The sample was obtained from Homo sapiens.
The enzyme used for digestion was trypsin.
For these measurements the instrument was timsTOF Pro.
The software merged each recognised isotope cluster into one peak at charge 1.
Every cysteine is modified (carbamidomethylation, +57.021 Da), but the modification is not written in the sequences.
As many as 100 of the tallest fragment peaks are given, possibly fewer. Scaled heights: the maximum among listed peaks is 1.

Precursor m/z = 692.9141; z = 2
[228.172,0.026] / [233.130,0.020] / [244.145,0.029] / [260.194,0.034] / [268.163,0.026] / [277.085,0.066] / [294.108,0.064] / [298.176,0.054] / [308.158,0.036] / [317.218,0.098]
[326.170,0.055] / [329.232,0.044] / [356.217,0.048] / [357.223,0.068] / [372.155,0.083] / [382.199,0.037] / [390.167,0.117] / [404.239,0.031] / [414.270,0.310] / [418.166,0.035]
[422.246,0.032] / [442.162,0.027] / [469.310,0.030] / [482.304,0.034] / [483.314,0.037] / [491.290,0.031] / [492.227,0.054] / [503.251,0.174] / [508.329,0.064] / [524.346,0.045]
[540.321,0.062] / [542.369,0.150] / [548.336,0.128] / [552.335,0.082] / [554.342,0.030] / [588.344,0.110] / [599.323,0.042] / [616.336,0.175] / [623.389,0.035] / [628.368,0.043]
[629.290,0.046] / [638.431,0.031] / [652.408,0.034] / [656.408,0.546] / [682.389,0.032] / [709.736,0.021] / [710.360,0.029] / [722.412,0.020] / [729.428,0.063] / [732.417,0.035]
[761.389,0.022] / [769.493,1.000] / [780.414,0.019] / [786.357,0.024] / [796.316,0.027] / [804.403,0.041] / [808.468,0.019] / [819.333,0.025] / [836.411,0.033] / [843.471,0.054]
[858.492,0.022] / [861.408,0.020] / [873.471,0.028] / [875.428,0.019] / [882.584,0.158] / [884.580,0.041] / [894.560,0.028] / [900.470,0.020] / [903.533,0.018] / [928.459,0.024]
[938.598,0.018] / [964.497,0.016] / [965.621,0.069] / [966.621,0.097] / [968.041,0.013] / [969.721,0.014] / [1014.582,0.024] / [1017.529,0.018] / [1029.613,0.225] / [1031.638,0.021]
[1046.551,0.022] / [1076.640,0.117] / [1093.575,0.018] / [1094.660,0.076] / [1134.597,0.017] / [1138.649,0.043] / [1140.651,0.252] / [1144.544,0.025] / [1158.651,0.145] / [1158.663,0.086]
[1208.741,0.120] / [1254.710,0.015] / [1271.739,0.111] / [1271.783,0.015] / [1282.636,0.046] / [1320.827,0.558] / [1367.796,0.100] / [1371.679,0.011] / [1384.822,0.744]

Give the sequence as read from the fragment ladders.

The precursor is at m/z 692.9141, its charge is 2+, and its neutral mass is 1383.814 Da.

y ladder from the C-terminus, baseline water + proton = 19.018:
y2 260.194: +241.176 = possibly K + L/I (order not shown)
y3 317.218: +57.024 = G
y4 414.270: +97.052 = P
y5 542.369: +128.099 = K
y6 656.408: +114.039 = N
y7 769.493: +113.085 = L/I
y8 882.584: +113.091 = L/I
y9 1029.613: +147.029 = M(+15.99)
y10 1158.651: +129.038 = E
y11 1271.739: +113.088 = L/I
Interval from the last y ion to the full peptide (MH+): 113.08 = L/I

The b series is read from the N-terminus and starts from a proton (1.007):
b ion 356.217: +355.210 = a gap, not read here
b ion 503.251: +147.034 = M(+15.99)
b ion 616.336: +113.085 = L/I
b ion 729.428: +113.092 = L/I
b ion 843.471: +114.043 = N

Together the steps give LLEM[+15.9949]LLNKPG[241.176 Da], with each open stretch written as its mass. L is written for L/I.

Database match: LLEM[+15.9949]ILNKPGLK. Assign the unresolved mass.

The gap of 241.176 is LK, calculated 241.179.
Its calculated mass is 1383.816 Da, and the precursor gives 1383.814.

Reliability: 99%
Peak identities: 769.493 y7 | 1384.822 precursor | 656.408 y6 | 414.270 y4 | 1140.651 y10-H2O | 1029.613 y9 | 616.336 b5 | 503.251 b4 | 882.584 y8 | 542.369 y5 | 1158.651 y10 | 390.167 int(LEM[+15.9949]) | 1271.739 y11 | 588.344 a5 | 317.218 y3 | 552.335 b5-CH4SO | 1094.660 y10-CH4SO | 277.085 int(EM[+15.9949]) | 729.428 b6 | 843.471 b7 | 356.217 b3 | 260.194 y2 | 469.310 int(ILNK) | 268.163 int(PGL) | 1254.710 y11-NH3